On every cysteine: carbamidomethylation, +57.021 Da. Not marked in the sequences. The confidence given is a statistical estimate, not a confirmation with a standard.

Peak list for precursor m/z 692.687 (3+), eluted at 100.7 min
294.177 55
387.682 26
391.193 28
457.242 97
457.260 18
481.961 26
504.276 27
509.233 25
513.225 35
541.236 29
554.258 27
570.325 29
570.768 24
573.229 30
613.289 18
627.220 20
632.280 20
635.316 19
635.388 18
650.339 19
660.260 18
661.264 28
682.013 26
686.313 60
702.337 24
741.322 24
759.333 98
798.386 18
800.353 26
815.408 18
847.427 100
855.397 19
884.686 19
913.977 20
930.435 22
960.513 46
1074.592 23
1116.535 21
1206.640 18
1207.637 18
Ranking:
1) SVDPNM(+15.99)VLMLLNYLYFK [99%]
Mods: oxidation on M6
Chemical formula: C97H150N20O26S2
Monoisotopic mass: 2075.0472 Da
Explained intensity: 51%
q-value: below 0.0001
Residues whose order the peaks leave open: S1-N5, L8-L10, N12-Y13, F16-K17
Assigned peaks:
294.177 55 y(2)
387.682 26 n/a
391.193 28 int(LNY)
457.242 97 y(3)
457.260 18 n/a
481.961 26 n/a
504.276 27 int(LLNY)
509.233 25 n/a
513.225 35 b(5)
541.236 29 n/a
554.258 27 int(NYLY)
570.325 29 y(4)
570.768 24 n/a
573.229 30 n/a
613.289 18 n/a
627.220 20 n/a
632.280 20 n/a
635.316 19 n/a
635.388 18 n/a
650.339 19 n/a
660.260 18 b(6)
661.264 28 n/a
682.013 26 n/a
686.313 60 n/a
702.337 24 n/a
741.322 24 b(7)-18
759.333 98 b(7)
798.386 18 n/a
800.353 26 n/a
815.408 18 n/a
847.427 100 y(6)
855.397 19 b(8)-17
884.686 19 n/a
913.977 20 n/a
930.435 22 n/a
960.513 46 y(7)
1074.592 23 n/a
1116.535 21 b(10)
1206.640 18 n/a
1207.637 18 n/a

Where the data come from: Protease for the digest: trypsin. Spectrometer: timsTOF Pro.